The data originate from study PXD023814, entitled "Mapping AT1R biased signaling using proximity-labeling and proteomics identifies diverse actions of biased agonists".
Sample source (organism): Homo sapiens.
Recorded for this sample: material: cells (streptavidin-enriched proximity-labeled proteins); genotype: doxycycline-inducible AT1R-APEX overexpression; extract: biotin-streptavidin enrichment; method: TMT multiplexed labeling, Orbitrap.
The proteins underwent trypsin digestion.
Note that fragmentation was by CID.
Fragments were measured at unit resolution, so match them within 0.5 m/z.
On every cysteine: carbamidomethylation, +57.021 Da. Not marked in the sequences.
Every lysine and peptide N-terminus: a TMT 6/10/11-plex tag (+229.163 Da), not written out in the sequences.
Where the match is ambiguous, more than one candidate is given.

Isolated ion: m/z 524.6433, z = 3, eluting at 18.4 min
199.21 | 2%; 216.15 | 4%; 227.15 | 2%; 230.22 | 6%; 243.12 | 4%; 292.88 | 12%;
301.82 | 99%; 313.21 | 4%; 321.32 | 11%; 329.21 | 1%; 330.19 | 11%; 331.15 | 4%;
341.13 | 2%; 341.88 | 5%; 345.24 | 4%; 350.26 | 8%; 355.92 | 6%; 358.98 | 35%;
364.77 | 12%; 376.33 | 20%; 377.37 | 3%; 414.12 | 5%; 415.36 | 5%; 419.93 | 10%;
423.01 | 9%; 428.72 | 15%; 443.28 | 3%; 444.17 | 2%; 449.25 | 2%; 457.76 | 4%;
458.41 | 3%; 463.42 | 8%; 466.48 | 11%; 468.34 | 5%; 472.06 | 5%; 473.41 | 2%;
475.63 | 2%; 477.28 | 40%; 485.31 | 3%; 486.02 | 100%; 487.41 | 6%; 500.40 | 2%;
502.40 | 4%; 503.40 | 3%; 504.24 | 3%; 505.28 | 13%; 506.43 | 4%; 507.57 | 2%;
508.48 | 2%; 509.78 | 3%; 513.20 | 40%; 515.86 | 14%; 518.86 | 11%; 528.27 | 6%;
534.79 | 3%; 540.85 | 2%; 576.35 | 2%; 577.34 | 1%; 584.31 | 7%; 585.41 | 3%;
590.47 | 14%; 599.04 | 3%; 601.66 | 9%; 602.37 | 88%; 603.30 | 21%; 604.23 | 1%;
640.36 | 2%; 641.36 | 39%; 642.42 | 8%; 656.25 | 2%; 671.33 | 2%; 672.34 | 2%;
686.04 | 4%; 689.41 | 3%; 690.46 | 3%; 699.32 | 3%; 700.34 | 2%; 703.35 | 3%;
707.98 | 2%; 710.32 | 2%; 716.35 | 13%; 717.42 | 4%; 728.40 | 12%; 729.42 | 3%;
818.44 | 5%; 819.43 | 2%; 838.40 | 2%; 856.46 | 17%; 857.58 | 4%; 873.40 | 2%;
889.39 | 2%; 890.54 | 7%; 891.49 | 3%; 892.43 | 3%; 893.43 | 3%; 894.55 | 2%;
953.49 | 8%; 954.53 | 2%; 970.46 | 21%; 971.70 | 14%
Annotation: y(1) +K at 376.33, y(2) +E at 505.28, y(3) +P at 602.37, y(3)++ at 301.82, y(4) +N at 716.35, y(4)++ at 358.98, y(5)++ +Q at 423.01, y(6)++ +S at 466.48, b(2) +NA at 415.36, b(3) +L at 528.27, b(4) +L at 641.36, b(4)++ at 321.32, b(5) +S at 728.40, b(5)++ at 364.77, b(6) +Q at 856.46, b(6)++ at 428.72, b(7) +N at 970.46, b(7)++ at 486.02, y(3)-H2O at 584.31, y(4)-NH3 at 699.32, b(6)-H2O++ at 419.93, precursor-H2O+++ at 518.86, y(1) isotope at 377.37, y(2) isotope at 506.43, y(3)-H2O isotope at 585.41, y(3) isotope at 603.30, b(4) isotope at 642.42, y(4) isotope at 717.42, b(5) isotope at 729.42, b(6) isotope at 857.58
Call: NALLSQNPEK
Certainty: 99%
Mass error: -0.2 ppm
Explained intensity: 63%
Cleavages seen: 8 of 9
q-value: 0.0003